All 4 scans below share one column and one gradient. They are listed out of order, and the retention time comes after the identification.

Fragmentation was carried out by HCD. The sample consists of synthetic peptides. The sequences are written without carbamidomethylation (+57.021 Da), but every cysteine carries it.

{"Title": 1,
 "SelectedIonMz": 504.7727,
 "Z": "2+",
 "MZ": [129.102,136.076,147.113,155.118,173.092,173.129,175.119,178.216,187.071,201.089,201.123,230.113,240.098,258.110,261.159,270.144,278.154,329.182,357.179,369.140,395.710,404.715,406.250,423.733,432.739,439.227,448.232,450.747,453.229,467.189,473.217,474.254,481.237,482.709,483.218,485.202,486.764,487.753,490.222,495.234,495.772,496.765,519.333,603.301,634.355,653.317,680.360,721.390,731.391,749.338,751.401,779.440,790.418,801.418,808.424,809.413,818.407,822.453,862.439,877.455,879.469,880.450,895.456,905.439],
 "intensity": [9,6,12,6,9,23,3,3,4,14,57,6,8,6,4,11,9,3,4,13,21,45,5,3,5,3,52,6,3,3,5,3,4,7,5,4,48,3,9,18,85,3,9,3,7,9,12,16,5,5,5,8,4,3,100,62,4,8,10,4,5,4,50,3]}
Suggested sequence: LSSSDLKMK
ID confidence: 0.99
Close rivals: none found
Explained peaks:
y1-18	129.102
y1	147.113
a2	173.129
b2	201.123
b3-18	270.144
y2	278.154
b4-18	357.179
y7-18(2+)	395.710
y7(2+)	404.715
y3	406.250
y8-18(2+)	439.227
y8(2+)	448.232
parent-18(2+)	495.772
y4	519.333
b6	603.301
y5	634.355
y6	721.390
b7	731.391
y7-18	790.418
y7	808.424
b8	862.439
y8	895.456
RT: 22.1 min

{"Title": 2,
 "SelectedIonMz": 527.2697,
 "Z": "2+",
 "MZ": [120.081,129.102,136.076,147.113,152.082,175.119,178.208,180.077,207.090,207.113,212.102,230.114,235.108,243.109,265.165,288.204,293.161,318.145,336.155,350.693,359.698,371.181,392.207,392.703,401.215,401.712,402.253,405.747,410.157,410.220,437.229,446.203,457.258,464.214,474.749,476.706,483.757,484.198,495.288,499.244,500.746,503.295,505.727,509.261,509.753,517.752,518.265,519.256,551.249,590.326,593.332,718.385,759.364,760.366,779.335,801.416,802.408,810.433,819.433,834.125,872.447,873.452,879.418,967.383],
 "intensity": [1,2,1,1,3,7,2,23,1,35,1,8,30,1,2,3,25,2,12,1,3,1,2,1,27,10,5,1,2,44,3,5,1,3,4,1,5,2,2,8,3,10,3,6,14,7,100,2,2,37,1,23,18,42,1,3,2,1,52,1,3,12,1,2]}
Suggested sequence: SFTQSTNLR
ID confidence: 0.99
Close rivals: none found
Explained peaks:
F immonium	120.081
y1	175.119
a2	207.113
internal-TQ-18	212.102
internal-TQ	230.114
b2	235.108
y2	288.204
b3-18	318.145
b3	336.155
y6-18(2+)	350.693
y6(2+)	359.698
y7-18(2+)	401.215
y7(2+)	410.220
b4-18	446.203
b4	464.214
y8-18(2+)	474.749
y8(2+)	483.757
y4	503.295
parent-18(2+)	518.265
b5	551.249
y5	590.326
y6	718.385
y7-18	801.416
y7-17	802.408
y7	819.433
b8	879.418
RT: 22.5 min

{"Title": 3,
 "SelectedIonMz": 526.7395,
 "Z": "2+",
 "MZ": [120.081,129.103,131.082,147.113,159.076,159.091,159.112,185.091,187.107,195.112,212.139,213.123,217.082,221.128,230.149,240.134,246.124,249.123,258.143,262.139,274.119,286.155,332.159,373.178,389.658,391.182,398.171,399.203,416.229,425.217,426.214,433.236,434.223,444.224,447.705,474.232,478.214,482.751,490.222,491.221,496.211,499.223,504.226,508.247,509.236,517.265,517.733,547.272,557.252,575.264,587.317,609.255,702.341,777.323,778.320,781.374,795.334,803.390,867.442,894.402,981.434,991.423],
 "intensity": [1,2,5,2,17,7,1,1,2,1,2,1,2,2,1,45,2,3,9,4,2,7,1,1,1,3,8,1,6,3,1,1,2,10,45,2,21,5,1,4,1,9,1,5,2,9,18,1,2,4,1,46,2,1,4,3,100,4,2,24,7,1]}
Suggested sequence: ASVWMSEDK
ID confidence: 0.99
Close rivals: none found
Explained peaks:
y1-18	129.103
a2	131.082
y1	147.113
b2	159.076
W immonium	159.091
internal-SV-28	159.112
internal-SV	187.107
internal-SE	217.082
a3	230.149
b3-18	240.134
b3	258.143
y2	262.139
internal-VW	286.155
y6-17(2+)	389.658
y3	391.182
y6(2+)	398.171
a4	416.229
b4-18	426.214
b4	444.224
y7(2+)	447.705
y4	478.214
y8(2+)	491.221
internal-SVWM	504.226
parent-18(2+)	517.733
a5	547.272
b5-18	557.252
b5	575.264
y5	609.255
y6-18	777.323
y6	795.334
y7	894.402
y8	981.434
RT: 27.5 min

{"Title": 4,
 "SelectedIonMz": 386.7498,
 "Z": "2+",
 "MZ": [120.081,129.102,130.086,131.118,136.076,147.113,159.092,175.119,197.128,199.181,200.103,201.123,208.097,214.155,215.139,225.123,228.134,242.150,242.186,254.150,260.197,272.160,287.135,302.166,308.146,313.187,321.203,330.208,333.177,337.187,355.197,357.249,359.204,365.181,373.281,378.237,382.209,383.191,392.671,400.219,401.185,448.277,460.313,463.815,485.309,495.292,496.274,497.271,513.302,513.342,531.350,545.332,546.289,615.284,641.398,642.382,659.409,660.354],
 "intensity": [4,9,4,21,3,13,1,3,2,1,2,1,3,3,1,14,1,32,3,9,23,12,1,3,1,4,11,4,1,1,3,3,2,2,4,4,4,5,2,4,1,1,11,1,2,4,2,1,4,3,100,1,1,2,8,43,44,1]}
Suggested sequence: IQASILK
ID confidence: 0.99
Close rivals: none found
Explained peaks:
y1-18	129.102
y1-17	130.086
y1	147.113
internal-QA	200.103
internal-SI	201.123
a2	214.155
b2-17	225.123
b2	242.150
y2-18	242.186
internal-ASI-18	254.150
y2	260.197
internal-ASI	272.160
internal-QAS	287.135
b3	313.187
y6-18(2+)	321.203
y6(2+)	330.208
y3	373.281
parent-17(2+)	378.237
b4-18	382.209
b4-17	383.191
b4	400.219
y4	460.313
a5	485.309
b5-18	495.292
b5-17	496.274
b5	513.302
y5-18	513.342
y5	531.350
y6-18	641.398
y6-17	642.382
y6	659.409
RT: 29.7 min